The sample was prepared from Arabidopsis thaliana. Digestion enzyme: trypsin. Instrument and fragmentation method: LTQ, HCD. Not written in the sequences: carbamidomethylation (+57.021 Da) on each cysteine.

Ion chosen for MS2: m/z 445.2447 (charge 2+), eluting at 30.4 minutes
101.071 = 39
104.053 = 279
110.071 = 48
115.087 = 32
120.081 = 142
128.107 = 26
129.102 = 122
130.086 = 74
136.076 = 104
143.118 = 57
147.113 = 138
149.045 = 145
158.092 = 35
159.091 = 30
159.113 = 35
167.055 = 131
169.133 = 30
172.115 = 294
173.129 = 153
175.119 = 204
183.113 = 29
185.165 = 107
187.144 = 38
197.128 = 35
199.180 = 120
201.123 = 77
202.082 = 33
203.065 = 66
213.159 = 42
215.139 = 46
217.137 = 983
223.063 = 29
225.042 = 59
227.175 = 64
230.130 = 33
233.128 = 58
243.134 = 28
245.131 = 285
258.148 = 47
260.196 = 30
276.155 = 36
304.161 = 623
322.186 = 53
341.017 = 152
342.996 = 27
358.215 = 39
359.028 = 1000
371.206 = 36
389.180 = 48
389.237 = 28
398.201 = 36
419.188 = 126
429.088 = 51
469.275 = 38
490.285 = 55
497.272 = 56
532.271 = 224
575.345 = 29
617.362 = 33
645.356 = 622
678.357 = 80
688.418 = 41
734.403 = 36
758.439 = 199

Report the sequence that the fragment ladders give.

Charge 2+ and m/z 445.2447 put the neutral mass of the precursor at 888.475 Da.

From the C-terminus, the y series, with water plus one proton (19.018) as its origin:
y1 175.119: +156.101 = R
y2 304.161: +129.042 = E
y3 419.188: +115.027 = D
y4 532.271: +113.083 = L/I
y5 645.356: +113.085 = L/I
y6 758.439: +113.083 = L/I
Step from the final y ion to the whole peptide (MH+): 131.04 = M

b ladder, read from the N-terminal end, beginning with a proton (1.007):
b2 245.131: +244.124 = tentatively F + P, or L/I + M, order unknown
b3 358.215: +113.084 = L/I

The matched peptide is MLLLDER, calculated mass 888.474 Da. Caveat: nothing in these steps tells L from I.

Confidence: firm
Fragment annotation:
- y1, 175.119
- y2, 304.161
- y3, 419.188
- y4, 532.271
- y5, 645.356
- y6, 758.439
- b2, 245.131
- b3, 358.215
- y1-17, 158.092
- y6-17^2+, 371.206
- a2, 217.137
- internal-LL-28, 199.180
- internal-LL, 227.175
- imm M, 104.053